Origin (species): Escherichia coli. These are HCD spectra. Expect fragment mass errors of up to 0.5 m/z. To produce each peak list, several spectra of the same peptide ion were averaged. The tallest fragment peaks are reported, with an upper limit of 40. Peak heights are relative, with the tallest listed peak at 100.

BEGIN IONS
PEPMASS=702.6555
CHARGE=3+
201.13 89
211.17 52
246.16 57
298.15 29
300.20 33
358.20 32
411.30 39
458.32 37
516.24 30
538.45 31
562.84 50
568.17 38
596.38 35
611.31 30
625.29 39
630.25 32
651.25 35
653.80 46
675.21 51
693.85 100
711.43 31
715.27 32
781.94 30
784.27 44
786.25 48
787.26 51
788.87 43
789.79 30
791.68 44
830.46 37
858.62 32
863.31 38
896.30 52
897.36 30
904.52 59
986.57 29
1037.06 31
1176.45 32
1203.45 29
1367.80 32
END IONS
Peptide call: AEVPLYASM[Oxidation]LTQAM[Oxidation]DYDR (probable, 90%)
Mods: oxidation on M9 and oxidation on M14; Molecular formula: C90H140N22O32S2; Calculated mass: 2104.9445 Da; Intensity explained: 17%; Bonds covered: 5 of 17; Protein match: Antigen 43 (flu, P39180); Protein's organism: Escherichia coli; Residues the ladder does not order: A1-E2, P4-Q12, D15-R18
Assigned peaks: 201.13 b2; 300.20 b3; 358.20 y5++; 568.17 y4; 715.27 y5; 786.25 y6